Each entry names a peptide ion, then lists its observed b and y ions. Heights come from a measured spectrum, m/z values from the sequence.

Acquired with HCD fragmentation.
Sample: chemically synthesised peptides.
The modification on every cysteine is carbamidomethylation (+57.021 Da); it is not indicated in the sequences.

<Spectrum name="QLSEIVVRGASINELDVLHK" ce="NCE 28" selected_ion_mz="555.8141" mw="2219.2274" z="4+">
<mass>147.113 242.150 284.172 306.179 362.721 397.256 427.243 484.264 484.604 496.324 517.626 540.806 550.649 570.822 588.344 611.351 631.358 648.351 660.369 684.386 724.435 726.402 748.907 775.936 825.470 853.478 882.012 967.521</mass>
<h>152 152 217 65 195 174 22 174 22 217 65 22 282 130 391 999 130 65 348 87 521 109 65 152 217 261 195 195</h>
<label>"y1" "b2" "y2" "y5^2" "y6^2" "y3" "y7^2" "y8^2" "y13^3" "y4" "y14^3" "y9^2" "y15^3" "b11^2" "y16^3" "y5" "y17^3" "y12^2" "y18^3" "b13^2" "y6" "y13^2" "b14^2" "y14^2" "y15^2" "y7" "y16^2" "y8"</label>
</Spectrum>

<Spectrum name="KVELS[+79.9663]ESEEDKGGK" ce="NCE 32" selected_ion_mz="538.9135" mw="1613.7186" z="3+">
<mass>147.113 195.129 204.134 228.171 252.642 261.156 317.164 357.213 381.685 389.251 425.201 470.297 504.278 573.222 633.320 637.296 743.819 762.363 766.338 849.395 978.437</mass>
<h>148 175 81 121 121 391 108 175 135 378 513 94 472 40 999 135 81 459 40 445 54</h>
<label>"y1" "y4^2" "y2" "b2" "y5^2" "y3" "y6^2" "b3" "y7^2" "y4" "y8^2" "b4" "y5" "y10^2" "y6" "b5" "y13^2" "y7" "b6" "y8" "y9"</label>
</Spectrum>

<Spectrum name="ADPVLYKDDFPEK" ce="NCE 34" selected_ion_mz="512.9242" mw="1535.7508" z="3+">
<mass>147.113 187.071 276.155 284.124 373.208 439.716 520.277 521.248 577.790 627.324 635.304 675.851 750.330 878.425 1041.489 1154.573 1253.641</mass>
<h>451 646 134 24 999 207 804 426 658 414 390 439 695 707 682 548 85</h>
<label>"y1" "b2" "y2" "b3" "y3" "y7^2" "y4" "y8^2" "y9^2" "y10^2" "y5" "y11^2" "y6" "y7" "y8" "y9" "y10"</label>
</Spectrum>

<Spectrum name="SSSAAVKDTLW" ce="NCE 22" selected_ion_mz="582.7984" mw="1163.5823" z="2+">
<mass>175.071 205.097 262.103 318.181 333.140 404.178 424.211 480.753 495.766 503.246 534.256 539.282 662.351 746.368 761.419 832.456 847.416 903.493 960.500 990.525</mass>
<h>110 979 30 90 60 130 30 30 70 140 20 10 230 30 280 310 180 140 999 180</h>
<label>"b2" "y1" "b3" "y2" "b4" "b5" "b9^2" "b10^2" "y9^2" "b6" "y4" "y10^2" "y5" "b8" "y6" "y7" "b9" "y8" "b10" "y9"</label>
</Spectrum>

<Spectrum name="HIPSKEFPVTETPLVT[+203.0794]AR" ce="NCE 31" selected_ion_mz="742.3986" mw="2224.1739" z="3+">
<mass>175.119 251.150 430.248 550.283 633.330 649.352 762.436 839.441 859.488 960.536 988.023 1089.579 1190.626 1386.747</mass>
<h>50 999 50 30 30 40 40 130 619 160 310 120 190 180</h>
<label>"y1" "b2" "y6^2" "y3" "b11^2" "y4" "y5" "b7" "y6" "y7" "y16^2" "y8" "y9" "y11"</label>
</Spectrum>

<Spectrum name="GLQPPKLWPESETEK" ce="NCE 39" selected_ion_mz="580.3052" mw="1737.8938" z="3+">
<mass>147.113 171.113 276.155 299.171 377.203 396.224 410.190 506.246 593.278 621.372 623.819 672.346 720.872 722.320 734.456 819.373 920.535 1005.452 1118.536 1246.631 1343.684</mass>
<h>310 320 100 80 250 20 170 70 360 10 40 90 210 200 100 999 20 240 140 40 60</h>
<label>"y1" "b2" "y2" "b3" "y3" "b4" "y7^2" "y4" "y5" "b6" "y10^2" "y11^2" "y12^2" "y6" "b7" "y7" "b8" "y8" "y9" "y10" "y11"</label>
</Spectrum>

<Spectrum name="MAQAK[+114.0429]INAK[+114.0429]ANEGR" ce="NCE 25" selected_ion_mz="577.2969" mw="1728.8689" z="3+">
<mass>203.085 232.140 331.143 361.183 394.704 402.181 430.223 471.745 475.226 487.244 543.786 546.263 592.814 628.332 644.318 664.855 700.374 749.875 757.403 764.403 788.401 799.922 859.438 871.445 942.483 973.481 1086.565</mass>
<h>330 80 240 50 130 100 170 20 180 240 220 370 110 20 100 539 999 20 100 729 110 749 80 50 50 110 70</h>
<label>"b2" "y2" "b3" "y3" "y6^2" "b4" "y7^2" "b8^2" "y4" "y8^2" "y9^2" "y5" "b9^2" "b10^2" "b5" "y10^2" "y11^2" "b12^2" "b6" "y12^2" "y6" "y13^2" "y7" "b7" "b8" "y8" "y9"</label>
</Spectrum>

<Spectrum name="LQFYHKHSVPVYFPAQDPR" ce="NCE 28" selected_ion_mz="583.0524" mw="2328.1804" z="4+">
<mass>175.119 242.150 272.172 342.177 389.218 415.711 500.598 515.257 570.801 586.294 619.327 644.838 668.862 683.347 689.341 750.393 823.928 830.416 907.972 1140.595</mass>
<h>30 90 999 170 30 20 10 100 30 120 20 10 240 679 20 480 230 30 10 30</h>
<label>"y1" "b2" "y2" "y6^2" "b3" "y7^2" "b12^3" "y4" "b9^2" "y5" "b10^2" "y11^2" "b11^2" "y6" "b5" "b12^2" "b13^2" "y7" "b15^2" "b9"</label>
</Spectrum>